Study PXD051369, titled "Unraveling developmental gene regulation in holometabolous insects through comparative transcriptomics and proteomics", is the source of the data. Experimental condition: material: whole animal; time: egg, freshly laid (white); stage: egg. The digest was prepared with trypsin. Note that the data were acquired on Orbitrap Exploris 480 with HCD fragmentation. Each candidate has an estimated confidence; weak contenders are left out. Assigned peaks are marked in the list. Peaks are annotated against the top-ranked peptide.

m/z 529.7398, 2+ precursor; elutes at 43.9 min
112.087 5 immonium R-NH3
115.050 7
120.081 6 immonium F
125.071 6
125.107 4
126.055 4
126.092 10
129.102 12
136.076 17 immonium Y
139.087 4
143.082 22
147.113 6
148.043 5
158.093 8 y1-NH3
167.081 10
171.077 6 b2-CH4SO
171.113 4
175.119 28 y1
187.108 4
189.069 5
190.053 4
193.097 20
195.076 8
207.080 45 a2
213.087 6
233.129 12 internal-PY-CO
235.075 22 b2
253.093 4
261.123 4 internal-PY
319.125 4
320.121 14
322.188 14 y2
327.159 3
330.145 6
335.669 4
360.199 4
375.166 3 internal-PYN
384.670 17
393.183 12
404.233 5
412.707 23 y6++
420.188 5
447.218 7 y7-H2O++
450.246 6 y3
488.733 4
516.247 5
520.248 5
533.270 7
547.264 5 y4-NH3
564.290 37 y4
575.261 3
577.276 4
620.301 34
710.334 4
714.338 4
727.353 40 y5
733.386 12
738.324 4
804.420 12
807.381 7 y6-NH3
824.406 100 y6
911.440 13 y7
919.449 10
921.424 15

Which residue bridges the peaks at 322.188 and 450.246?
Gap 128.058: glutamine (Q), residue mass 128.059.

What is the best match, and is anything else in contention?
M(ox)SPYNQFR
Est. probability: 99%
Close rivals: none